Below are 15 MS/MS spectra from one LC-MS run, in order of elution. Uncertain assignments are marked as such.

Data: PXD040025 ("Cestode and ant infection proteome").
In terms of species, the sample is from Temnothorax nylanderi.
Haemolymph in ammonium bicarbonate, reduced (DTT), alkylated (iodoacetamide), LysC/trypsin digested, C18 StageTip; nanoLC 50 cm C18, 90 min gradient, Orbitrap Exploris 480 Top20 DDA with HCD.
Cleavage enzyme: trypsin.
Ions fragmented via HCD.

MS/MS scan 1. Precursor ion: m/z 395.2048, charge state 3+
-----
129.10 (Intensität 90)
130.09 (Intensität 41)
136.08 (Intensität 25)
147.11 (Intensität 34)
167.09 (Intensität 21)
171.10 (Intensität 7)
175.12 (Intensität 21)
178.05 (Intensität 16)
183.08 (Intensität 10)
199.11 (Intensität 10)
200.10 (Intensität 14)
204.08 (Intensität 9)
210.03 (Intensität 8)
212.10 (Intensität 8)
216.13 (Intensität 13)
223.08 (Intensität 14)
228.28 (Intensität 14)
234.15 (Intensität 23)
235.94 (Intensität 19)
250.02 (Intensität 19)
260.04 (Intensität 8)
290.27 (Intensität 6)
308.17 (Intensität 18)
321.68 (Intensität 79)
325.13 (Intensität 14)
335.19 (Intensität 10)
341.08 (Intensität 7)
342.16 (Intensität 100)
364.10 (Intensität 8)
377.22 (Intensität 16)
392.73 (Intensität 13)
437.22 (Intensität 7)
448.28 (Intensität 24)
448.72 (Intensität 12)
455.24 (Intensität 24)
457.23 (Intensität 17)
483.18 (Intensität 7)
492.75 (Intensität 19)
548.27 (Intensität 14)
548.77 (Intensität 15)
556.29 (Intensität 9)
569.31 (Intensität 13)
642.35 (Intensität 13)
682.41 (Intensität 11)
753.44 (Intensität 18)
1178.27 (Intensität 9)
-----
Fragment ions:
y1 +R	175.12
y4 +H[Carbamidomethyl]SI	569.31
y5 +I	682.41
y6 +A	753.44
y6 2+	377.22
y7 2+ +C[Carbamidomethyl]	457.23
y8 2+ +A	492.75
b2 +AQ	200.10
y7-NH3 2+	448.72
y9-NH3 2+	548.27
b2-NH3	183.08
y9-NH3 2+ M+1	548.77
Potential peptides:
  AQAC[Carbamidomethyl]AIH[Carbamidomethyl]SIR - likely
Neutral mass: 1182.593 Da

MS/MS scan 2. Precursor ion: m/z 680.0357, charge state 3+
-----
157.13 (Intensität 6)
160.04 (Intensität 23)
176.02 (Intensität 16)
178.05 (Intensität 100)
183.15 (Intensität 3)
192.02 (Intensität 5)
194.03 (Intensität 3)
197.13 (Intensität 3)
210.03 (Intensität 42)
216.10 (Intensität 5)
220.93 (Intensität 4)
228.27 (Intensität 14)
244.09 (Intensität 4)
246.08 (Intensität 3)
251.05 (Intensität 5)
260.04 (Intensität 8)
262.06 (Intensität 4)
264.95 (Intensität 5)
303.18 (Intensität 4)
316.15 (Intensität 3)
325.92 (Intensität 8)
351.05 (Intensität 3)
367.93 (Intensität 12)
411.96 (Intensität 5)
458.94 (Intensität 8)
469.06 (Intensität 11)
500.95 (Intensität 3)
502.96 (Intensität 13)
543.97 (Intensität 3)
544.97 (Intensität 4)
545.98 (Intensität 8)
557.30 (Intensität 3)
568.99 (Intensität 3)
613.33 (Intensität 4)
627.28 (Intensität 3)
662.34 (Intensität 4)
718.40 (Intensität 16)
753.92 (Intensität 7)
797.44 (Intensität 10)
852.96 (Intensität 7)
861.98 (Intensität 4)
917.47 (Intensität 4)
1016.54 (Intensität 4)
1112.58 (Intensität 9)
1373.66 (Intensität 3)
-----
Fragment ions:
y2 +QR	303.18
y9	1112.58
y10 2+ +L	613.33
y12 2+ +PL	718.40
y13 2+ +A	753.92
y14 2+ +S	797.44
b3 +SDI	316.15
y15-NH3 2+	852.96
Potential peptides:
  SDIQSAPLLSSHQKIEQR picked at isotope +1 - very likely
PTMs: none
Theoretical neutral mass: 2036.0651 Da
Neutral mass: 2037.085 Da (M+1 peak)

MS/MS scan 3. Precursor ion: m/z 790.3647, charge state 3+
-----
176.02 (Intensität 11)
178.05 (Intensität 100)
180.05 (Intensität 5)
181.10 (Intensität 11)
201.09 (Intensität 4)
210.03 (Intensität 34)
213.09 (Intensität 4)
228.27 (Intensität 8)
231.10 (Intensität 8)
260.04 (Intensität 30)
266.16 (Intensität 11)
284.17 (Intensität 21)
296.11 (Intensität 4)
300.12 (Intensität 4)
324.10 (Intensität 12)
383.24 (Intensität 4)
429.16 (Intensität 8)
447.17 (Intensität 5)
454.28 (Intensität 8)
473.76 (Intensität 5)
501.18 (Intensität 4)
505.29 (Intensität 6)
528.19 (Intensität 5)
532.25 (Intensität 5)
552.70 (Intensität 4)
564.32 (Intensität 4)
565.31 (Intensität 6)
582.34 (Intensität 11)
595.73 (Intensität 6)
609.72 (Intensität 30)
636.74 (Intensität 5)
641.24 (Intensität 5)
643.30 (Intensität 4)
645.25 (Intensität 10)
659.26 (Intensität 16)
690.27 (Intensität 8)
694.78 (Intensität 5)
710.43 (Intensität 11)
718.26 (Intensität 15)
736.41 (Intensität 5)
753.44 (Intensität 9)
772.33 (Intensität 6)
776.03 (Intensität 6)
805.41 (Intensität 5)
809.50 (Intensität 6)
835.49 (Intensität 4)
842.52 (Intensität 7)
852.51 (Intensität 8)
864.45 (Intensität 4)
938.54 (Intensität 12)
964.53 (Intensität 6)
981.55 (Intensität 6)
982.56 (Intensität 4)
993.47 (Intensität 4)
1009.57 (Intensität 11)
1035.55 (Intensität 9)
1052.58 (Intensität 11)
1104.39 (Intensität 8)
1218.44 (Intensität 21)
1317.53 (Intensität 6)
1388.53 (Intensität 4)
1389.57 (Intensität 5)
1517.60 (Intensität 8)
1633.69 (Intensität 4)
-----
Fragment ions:
y2 +HK	284.17
y3 +V	383.24
y4 +A	454.28
y5 +Q	582.34
y6 +K[Carbamyl]	753.44
y7 +V	852.51
y8 +E	981.55
y9 +A	1052.58
b2 +YC[Carbamidomethyl]	324.10
b5 +QEH	718.26
b8 +PC[Carbamidomethyl]E	1104.39
b8 2+	552.70
b9 +N	1218.44
b9 2+	609.72
b10 2+ +V	659.26
b11 +A	1388.53
b11 2+	694.78
b12 +E	1517.60
y2-H2O	266.16
y5-NH3	565.31
y6-NH3	736.41
y7-NH3	835.49
y8-NH3	964.53
y9-NH3	1035.55
a2	296.11
a5	690.27
internal PC[Carbamidomethyl]EN	501.18
Potential peptides:
  YC[Carbamidomethyl]QEHPC[Carbamidomethyl]ENVAEVK[Carbamyl]QAVHK - very likely
PTMs: carbamidomethylation on C2, carbamidomethylation on C7 and carbamylation on K14
Theoretical neutral mass: 2368.0688 Da
Neutral mass: 2368.072 Da

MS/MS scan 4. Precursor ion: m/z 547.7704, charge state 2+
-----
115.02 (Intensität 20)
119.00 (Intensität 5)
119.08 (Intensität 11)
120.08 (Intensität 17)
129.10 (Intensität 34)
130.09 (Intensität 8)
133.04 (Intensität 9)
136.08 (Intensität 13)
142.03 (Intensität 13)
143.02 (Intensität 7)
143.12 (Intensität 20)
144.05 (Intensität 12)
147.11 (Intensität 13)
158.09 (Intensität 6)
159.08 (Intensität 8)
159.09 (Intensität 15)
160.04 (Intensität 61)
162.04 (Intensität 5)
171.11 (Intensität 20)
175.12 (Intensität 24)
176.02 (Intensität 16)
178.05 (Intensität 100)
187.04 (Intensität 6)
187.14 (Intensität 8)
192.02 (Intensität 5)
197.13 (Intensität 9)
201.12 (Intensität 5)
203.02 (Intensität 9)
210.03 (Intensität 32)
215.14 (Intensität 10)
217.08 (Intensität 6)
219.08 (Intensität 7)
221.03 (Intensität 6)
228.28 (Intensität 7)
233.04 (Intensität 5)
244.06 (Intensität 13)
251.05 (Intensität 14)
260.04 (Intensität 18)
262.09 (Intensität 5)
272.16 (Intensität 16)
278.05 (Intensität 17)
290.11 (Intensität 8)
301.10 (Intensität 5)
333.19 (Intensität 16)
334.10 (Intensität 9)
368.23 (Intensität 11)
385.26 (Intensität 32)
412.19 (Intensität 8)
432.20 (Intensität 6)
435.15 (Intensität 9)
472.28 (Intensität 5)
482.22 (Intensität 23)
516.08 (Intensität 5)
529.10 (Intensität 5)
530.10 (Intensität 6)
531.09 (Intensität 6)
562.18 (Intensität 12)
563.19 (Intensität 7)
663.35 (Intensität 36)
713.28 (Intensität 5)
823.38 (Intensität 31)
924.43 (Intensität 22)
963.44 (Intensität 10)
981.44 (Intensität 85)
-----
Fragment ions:
y1 +R	175.12
y3 +PL	385.26
y5 +DY	663.35
y6 +C[Carbamidomethyl]	823.38
y6 2+	412.19
y7 +T	924.43
y8 +G	981.44
b2 +IG	171.11
b3 +T	272.16
b4 +C[Carbamidomethyl]	432.20
y1-NH3	158.09
y3-NH3	368.23
y8-H2O	963.44
y8-H2O 2+	482.22
a2	143.12
immonium C(cam)	133.04
immonium Y	136.08
Potential peptides:
  IGTC[Carbamidomethyl]DYPLR - near certain
PTMs: carbamidomethylation on C4
Theoretical neutral mass: 1093.5226 Da
Neutral mass: 1093.526 Da

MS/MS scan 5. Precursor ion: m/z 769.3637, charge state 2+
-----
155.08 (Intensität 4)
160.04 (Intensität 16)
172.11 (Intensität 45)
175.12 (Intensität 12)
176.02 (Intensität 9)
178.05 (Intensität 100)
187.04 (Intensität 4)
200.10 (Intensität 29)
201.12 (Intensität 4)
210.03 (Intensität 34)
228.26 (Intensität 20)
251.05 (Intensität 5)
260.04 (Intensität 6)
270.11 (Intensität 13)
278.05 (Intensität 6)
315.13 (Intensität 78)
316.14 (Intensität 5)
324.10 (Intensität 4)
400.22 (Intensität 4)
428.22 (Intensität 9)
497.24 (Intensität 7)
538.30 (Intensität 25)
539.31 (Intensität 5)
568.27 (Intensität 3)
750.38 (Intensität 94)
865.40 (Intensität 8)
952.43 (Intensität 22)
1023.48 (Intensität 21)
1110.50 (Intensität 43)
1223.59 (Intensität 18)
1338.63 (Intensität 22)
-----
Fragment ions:
y1 +R	175.12
y4 +YSI	538.30
y6 +PD	750.38
y7 +D	865.40
y8 +S	952.43
y9 +A	1023.48
y10 +S	1110.50
y11 +L	1223.59
y12 +D	1338.63
b2 +[Carbamidomethyl]-AA	200.10
b3 +D	315.13
b4 +L	428.22
b5-H2O	497.24
b6-H2O	568.27
a2	172.11
a4	400.22
internal LS	201.12
Potential peptides:
  [Carbamidomethyl]-AADLSASDPDYSIR - likely
Neutral mass: 1536.713 Da

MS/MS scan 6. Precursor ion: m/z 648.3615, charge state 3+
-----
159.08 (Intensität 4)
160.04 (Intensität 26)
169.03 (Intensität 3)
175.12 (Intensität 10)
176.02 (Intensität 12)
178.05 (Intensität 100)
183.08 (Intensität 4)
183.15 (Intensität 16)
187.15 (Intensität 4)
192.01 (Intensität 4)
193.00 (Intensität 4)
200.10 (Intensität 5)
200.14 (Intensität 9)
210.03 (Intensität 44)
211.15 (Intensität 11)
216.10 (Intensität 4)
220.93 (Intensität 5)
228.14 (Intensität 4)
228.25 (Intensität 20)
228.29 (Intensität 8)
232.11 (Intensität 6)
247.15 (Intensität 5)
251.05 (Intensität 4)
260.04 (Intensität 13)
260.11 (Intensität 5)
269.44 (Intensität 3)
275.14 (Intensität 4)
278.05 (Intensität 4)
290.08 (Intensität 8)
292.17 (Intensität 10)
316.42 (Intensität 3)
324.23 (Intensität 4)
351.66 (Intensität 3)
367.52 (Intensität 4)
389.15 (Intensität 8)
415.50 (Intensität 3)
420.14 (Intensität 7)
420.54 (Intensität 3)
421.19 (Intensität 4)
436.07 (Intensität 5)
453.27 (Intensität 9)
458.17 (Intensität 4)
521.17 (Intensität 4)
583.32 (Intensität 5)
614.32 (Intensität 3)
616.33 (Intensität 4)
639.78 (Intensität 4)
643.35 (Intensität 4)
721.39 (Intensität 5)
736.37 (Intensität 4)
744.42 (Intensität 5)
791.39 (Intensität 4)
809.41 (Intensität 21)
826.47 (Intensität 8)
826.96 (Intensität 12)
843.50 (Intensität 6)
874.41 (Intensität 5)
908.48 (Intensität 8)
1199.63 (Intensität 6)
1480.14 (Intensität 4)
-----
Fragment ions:
y4	583.32
y6 +PE	809.41
y7 +V	908.48
y9 +YK	1199.63
y11 2+ +LE	721.39
y13 2+ +PI	826.47
b2 +YK	292.17
b6	744.42
y6-H2O	791.39
b2-NH3	275.14
Potential peptides:
  YKPILEYKVPEH[Carbamidomethyl]IEK - long shot
  YKPILEYKVPEHIE[Carbamidomethyl]K - long shot
The site of the modification is ambiguous.
Neutral mass: 1942.063 Da

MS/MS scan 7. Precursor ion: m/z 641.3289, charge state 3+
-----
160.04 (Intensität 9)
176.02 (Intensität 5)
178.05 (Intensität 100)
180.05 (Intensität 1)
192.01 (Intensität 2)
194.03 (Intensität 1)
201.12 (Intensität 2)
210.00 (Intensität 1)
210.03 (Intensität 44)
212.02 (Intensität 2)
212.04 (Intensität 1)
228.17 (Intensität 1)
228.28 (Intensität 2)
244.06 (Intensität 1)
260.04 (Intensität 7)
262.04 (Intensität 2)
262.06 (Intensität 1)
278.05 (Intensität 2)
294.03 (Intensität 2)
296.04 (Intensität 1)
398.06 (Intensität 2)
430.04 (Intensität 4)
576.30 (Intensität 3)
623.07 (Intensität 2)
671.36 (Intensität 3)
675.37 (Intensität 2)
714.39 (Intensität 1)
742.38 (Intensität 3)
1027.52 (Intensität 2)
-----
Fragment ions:
y6	576.30
y7 +V	675.37
b6	671.36
b7 +A	742.38
a7	714.39
Potential peptides:
  RAEISNAIDNYVN[Deamidated]GSIGK - toss-up
Neutral mass: 1920.965 Da

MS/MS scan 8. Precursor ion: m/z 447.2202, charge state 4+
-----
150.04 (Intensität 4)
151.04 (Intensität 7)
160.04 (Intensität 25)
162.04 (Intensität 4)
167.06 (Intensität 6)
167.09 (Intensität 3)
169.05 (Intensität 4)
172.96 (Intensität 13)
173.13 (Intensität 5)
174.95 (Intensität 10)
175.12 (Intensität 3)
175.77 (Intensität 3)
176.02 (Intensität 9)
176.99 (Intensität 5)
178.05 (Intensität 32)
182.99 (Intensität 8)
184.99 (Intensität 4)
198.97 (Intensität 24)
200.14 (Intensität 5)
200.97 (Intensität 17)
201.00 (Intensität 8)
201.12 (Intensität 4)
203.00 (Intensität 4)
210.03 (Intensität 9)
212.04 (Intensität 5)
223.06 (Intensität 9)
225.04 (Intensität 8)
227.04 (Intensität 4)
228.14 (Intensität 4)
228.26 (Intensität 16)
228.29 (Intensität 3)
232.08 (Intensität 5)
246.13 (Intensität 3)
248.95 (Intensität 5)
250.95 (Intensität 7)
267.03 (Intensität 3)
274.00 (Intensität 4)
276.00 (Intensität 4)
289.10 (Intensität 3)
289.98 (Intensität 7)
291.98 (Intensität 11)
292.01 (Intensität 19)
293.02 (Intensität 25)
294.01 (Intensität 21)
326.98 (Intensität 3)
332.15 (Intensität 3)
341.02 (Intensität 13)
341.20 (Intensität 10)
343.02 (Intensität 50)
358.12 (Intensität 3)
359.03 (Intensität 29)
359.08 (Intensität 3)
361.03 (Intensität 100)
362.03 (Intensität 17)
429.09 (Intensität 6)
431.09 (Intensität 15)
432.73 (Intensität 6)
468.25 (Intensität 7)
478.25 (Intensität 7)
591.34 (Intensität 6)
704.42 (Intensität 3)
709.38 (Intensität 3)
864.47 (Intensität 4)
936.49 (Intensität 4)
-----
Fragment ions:
y2 +H[Carbamidomethyl]K	341.20
y3 +H	478.25
y4 +L	591.34
y5 +L	704.42
y6 +C[Carbamidomethyl]	864.47
y6 2+	432.73
y7 2+ +A	468.25
b2 +QC[Carbamidomethyl]	289.10
b3-H2O	358.12
Potential peptides:
  QC[Carbamidomethyl]SFTNIAC[Carbamidomethyl]LLHH[Carbamidomethyl]K - toss-up
Neutral mass: 1784.852 Da

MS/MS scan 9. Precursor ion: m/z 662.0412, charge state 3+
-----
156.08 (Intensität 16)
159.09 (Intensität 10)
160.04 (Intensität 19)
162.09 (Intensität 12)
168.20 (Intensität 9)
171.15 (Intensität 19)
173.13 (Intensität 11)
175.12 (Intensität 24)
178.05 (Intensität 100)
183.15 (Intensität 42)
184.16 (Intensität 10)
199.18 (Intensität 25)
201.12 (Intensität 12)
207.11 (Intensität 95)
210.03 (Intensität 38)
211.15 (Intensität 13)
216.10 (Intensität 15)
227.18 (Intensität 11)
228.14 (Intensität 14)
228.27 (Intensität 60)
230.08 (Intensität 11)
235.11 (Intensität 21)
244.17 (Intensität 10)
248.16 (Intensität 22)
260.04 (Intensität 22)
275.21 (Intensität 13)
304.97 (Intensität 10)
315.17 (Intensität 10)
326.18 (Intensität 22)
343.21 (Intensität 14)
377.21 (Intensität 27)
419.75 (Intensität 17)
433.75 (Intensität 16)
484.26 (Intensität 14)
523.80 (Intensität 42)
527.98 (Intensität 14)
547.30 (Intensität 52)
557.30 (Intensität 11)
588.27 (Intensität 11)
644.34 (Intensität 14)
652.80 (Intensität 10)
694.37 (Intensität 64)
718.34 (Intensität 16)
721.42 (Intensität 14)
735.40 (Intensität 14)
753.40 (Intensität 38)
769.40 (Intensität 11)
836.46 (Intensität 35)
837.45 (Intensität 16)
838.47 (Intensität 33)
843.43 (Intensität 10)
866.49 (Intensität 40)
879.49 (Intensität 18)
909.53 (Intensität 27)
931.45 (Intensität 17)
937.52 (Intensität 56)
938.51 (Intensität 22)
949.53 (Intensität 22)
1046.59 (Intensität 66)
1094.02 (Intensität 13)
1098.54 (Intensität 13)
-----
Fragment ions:
y2 +KK	275.21
y6	721.42
y7 +D	836.46
y8 +L	949.53
y9 +P	1046.59
y9 2+	523.80
b2 +VQ	228.14
b8	753.40
b8 2+	377.21
b9 +L	866.49
b9 2+	433.75
b10 +A	937.52
b8-H2O	735.40
a10	909.53
internal GAS	216.10
Potential peptides:
  VQGRPGASLAPLDFDALKK picked at isotope +1 - very likely
PTMs: none
Theoretical neutral mass: 1982.0949 Da
Neutral mass: 1983.102 Da (M+1 peak)

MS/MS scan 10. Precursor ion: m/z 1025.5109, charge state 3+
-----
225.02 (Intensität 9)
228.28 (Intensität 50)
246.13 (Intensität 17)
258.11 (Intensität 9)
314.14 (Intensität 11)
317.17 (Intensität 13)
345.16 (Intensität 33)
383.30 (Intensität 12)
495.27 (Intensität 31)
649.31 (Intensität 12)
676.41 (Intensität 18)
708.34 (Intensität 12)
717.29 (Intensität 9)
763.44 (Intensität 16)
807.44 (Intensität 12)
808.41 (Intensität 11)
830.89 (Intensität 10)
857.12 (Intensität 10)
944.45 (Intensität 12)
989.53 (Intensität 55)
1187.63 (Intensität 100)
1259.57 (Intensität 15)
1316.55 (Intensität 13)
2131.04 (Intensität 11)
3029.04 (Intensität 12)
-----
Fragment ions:
y6	676.41
y7 +S	763.44
y9 +PE	989.53
y9 2+	495.27
y11 +PT	1187.63
b3 +LAC[Carbamidomethyl]	345.16
a3	317.17
internal EQ	258.11
internal PES	314.14
Potential peptides:
  LAC[Carbamidomethyl]IGLNYSGHC[Carbamidomethyl]LEQGIPTPESPVVFSK picked at isotope +1 - toss-up
  LAC[Carbamidomethyl]IGLN[Deamidated]YSGHC[Carbamidomethyl]LEQGIPTPESPVVFSK - long shot
Deamidation and a 13C precursor both add about 1 Da.
Neutral mass: 3073.511 Da (M+1 peak)

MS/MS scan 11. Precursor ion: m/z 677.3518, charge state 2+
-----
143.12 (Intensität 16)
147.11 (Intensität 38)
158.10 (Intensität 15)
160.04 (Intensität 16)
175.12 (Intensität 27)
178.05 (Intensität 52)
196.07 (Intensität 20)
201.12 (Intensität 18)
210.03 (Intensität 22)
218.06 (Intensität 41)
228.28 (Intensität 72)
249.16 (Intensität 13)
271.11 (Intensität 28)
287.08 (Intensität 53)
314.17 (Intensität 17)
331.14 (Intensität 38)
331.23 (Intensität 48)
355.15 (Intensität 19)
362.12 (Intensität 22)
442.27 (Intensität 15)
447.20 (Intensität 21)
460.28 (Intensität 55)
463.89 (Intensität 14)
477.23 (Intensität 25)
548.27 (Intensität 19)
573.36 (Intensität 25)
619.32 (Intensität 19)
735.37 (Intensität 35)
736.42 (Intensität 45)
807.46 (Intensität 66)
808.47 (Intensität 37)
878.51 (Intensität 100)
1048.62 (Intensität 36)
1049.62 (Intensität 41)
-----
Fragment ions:
y1 +K	147.11
y3 +AL	331.23
y4 +E	460.28
y5 +I	573.36
y6 +Y	736.42
y7 +A	807.46
y8 +A	878.51
y10 +GL	1048.62
b4	362.12
y4-H2O	442.27
b3-H2O	287.08
internal C[Carbamidomethyl]G	218.06
internal C[Carbamidomethyl]GL	331.14
internal AYIE	477.23
y10 M+1	1049.62
Potential peptides:
  GSC[Carbamidomethyl]GLAAYIEALK picked at isotope +1 - near certain
PTMs: carbamidomethylation on C3
Theoretical neutral mass: 1351.6806 Da
Neutral mass: 1352.689 Da (M+1 peak)

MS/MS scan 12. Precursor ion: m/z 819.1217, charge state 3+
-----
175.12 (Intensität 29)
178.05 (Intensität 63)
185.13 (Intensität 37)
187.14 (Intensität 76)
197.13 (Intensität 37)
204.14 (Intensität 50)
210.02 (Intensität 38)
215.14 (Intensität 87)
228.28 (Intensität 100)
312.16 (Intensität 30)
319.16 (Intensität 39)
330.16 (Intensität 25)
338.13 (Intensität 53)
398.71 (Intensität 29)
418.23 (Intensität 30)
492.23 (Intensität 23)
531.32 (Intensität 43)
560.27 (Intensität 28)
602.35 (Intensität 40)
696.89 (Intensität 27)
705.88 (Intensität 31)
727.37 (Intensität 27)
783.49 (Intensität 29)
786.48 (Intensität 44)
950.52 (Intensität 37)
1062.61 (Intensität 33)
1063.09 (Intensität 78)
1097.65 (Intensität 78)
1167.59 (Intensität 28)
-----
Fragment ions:
y2 +GK	204.14
y3 +D	319.16
y4 +V	418.23
y5 +L	531.32
y6 +A	602.35
y8 +AI	786.48
y20 2+	1062.61
b2 +IT	215.14
b3 +D	330.16
b9	950.52
b13 2+	696.89
b2-H2O	197.13
b3-H2O	312.16
a2	187.14
internal AI	185.13
Potential peptides:
  ITDPAARPQIITDFQAIALVDGK picked at isotope +2 - very likely
PTMs: none
Theoretical neutral mass: 2452.3326 Da
Neutral mass: 2454.343 Da (M+2 peak)

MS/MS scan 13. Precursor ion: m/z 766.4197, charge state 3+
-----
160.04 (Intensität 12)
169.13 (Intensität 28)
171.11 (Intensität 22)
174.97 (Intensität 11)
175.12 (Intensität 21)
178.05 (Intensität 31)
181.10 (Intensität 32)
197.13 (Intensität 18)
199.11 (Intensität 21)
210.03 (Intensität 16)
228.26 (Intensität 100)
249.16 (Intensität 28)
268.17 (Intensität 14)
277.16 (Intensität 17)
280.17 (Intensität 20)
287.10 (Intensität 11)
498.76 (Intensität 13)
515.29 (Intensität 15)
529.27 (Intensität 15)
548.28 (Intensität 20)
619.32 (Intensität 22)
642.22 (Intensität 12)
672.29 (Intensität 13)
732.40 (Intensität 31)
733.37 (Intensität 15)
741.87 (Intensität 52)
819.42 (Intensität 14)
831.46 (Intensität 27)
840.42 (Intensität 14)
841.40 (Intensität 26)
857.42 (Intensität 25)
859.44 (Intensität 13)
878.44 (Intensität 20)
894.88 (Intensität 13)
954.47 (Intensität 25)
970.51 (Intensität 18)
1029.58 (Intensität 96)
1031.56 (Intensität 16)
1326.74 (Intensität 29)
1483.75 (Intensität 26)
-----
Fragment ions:
y1 +R	175.12
y5	548.28
y6 +A	619.32
y7 +I	732.40
y8 +V	831.46
y10 +PT	1029.58
y10 2+	515.29
y13 +PTV	1326.74
b8	857.42
b9 +L	970.51
Potential peptides:
  VC[Carbamidomethyl]DILGQALPTVPTVIANSATR picked at isotope +1 - very likely
PTMs: carbamidomethylation on C2
Theoretical neutral mass: 2295.2257 Da
Neutral mass: 2296.237 Da (M+1 peak)

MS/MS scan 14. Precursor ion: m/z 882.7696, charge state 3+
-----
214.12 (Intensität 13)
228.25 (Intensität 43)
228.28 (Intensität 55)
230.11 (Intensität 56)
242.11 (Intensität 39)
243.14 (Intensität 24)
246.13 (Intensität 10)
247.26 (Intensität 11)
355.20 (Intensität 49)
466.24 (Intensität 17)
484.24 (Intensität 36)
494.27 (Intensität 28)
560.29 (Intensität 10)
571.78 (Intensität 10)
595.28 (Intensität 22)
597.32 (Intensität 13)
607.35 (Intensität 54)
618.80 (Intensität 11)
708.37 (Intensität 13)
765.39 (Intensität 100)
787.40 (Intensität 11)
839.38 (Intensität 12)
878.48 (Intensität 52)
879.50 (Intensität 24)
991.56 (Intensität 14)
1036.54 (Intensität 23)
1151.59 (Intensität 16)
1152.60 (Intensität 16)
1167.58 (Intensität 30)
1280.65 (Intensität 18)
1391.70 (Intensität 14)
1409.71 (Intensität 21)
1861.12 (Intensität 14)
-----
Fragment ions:
y4	466.24
y5 +E	595.28
y6 +L	708.37
y7 +G	765.39
y8 +L	878.48
y9 +I	991.56
y10 +C[Carbamidomethyl]	1151.59
y11 +E	1280.65
y12 +E	1409.71
b5	494.27
b6 +L	607.35
Potential peptides:
  LPPDALPNNMATEEC[Carbamidomethyl]ILGLEFSGR picked at isotope +2 - very likely
PTMs: carbamidomethylation on C15
Theoretical neutral mass: 2643.2673 Da
Neutral mass: 2645.287 Da (M+2 peak)

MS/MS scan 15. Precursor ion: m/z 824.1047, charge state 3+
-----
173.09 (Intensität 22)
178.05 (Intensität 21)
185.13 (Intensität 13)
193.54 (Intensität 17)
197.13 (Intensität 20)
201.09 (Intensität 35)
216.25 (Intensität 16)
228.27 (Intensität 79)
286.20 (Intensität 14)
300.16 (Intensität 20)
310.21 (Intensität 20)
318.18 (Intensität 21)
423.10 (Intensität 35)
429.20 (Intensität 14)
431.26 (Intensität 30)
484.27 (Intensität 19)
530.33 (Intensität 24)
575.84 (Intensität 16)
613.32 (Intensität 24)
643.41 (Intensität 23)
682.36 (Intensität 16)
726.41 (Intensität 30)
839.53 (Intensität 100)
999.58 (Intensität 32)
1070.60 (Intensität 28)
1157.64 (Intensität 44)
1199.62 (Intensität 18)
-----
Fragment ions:
y3 +GNK	318.18
y4 +L	431.26
y5 +V	530.33
y6 +L	643.41
y8 +PV	839.53
y9 +C[Carbamidomethyl]	999.58
y10 +A	1070.60
y11 +S	1157.64
y22 2+	1199.62
b2 +AE	201.09
b4 +LD	429.20
b6 +AL	613.32
b7 +L	726.41
a2	173.09
internal PV	197.13
internal PVL	310.21
Potential peptides:
  AELDALLTDEQLSAC[Carbamidomethyl]PVLVLGNK picked at isotope +1 - near certain
PTMs: carbamidomethylation on C15
Theoretical neutral mass: 2468.2832 Da
Neutral mass: 2469.292 Da (M+1 peak)